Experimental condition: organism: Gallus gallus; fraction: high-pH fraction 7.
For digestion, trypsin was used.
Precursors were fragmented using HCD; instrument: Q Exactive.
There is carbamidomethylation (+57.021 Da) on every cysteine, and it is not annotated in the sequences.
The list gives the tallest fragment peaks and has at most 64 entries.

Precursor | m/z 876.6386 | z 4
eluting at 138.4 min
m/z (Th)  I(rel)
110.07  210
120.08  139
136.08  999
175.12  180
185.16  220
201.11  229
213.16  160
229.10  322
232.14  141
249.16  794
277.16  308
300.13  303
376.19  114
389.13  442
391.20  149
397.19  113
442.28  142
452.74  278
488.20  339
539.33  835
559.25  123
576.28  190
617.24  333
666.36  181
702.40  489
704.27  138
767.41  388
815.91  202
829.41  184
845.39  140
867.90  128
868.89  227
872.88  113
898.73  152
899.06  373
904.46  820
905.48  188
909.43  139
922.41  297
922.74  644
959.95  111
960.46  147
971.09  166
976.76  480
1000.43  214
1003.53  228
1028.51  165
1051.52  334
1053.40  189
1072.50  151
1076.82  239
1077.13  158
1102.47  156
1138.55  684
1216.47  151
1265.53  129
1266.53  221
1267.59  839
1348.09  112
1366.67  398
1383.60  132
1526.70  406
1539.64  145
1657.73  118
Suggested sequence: YLNNAYACDEFSHTCPADEEIVHTYASVAR
Confidence in the match: 0.99
Modifications: only the fixed ones | Formula: C151H219N41O52S2 | Calculated mass: 3502.5194 Da | Precursor mass error: +1.7 ppm | Bond coverage: 15 of 29 | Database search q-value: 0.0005 | Order taken from the database: Y1-L2, D9-H13, P16-I21, Y25-A29
Ion assignments: Imm-H 110.07 | Imm-F 120.08 | Imm-Y 136.08 | y1 175.12 | a2 249.16 | b2 277.16 | NNA internal 300.13 | b3 391.20 | y8++ 452.74 | b5-NH3 559.25 | b5 576.28 | y6 666.36 | y7 767.41 | y15++ 829.41 | y22+++ 845.39 | y23+++ 898.73 | y23+++ M+1 899.06 | y8 904.46 | y16++ 909.43 | y24+++ 922.41 | y24+++ M+1 922.74 | y17++ 959.95 | y17++ M+1 960.46 | y25+++ 976.76 | y26+++ 1000.43 | y9 1003.53